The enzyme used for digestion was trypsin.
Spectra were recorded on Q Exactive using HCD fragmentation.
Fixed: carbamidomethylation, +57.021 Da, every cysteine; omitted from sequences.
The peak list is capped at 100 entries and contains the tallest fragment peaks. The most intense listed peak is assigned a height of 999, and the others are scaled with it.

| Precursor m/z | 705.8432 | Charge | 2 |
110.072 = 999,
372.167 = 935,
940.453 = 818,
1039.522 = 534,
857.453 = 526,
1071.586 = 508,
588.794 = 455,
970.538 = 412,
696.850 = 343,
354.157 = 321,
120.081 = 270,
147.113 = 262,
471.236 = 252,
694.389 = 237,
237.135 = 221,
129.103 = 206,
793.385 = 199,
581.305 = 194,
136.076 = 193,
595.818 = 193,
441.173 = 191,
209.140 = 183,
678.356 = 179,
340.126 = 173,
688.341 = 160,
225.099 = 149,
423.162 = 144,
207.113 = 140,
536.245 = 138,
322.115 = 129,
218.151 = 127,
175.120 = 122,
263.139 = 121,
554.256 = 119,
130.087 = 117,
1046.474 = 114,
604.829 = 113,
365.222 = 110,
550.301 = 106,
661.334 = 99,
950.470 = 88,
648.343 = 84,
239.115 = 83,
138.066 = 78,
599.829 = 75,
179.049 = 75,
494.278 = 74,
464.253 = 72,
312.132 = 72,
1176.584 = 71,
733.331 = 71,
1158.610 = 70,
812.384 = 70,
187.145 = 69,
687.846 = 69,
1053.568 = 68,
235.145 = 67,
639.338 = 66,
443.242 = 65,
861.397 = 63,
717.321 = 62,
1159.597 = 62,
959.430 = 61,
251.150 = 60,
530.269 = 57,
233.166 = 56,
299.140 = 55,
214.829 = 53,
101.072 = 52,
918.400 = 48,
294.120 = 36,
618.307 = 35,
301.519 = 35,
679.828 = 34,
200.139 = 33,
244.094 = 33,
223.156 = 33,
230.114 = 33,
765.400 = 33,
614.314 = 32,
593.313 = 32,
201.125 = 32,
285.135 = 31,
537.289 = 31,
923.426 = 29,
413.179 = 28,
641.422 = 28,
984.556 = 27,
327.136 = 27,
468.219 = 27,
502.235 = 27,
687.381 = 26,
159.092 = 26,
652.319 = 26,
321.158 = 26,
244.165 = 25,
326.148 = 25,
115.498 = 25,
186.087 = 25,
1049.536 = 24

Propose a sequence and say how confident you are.
SFHVFDQGQFAK (confident)

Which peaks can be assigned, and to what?
y1 +K 147.113 | y2 +A 218.151 | y3 +F 365.222 | y5 +GQ 550.301 | y6 +Q 678.356 | y7 +D 793.385 | y8 +F 940.453 | y9 +V 1039.522 | y10 +H 1176.584 | y10++ 588.794 | b3 +SFH 372.167 | b4 +V 471.236 | b5 +F 618.307 | b6 +D 733.331 | b7 +Q 861.397 | b9 +GQ 1046.474 | y1-H2O 129.103 | y1-NH3 130.087 | y2-H2O 200.139 | y2-NH3 201.125 | y6-NH3 661.334 | y8-NH3 923.426 | b3-H2O 354.157 | a2 207.113 | a4 443.242 | QG internal 186.087 | HV-CO internal 209.140 | HV internal 237.135 | DQ internal 244.094 | FH internal 285.135 | Imm-Q 101.072 | Imm-H 110.072 | Imm-F 120.081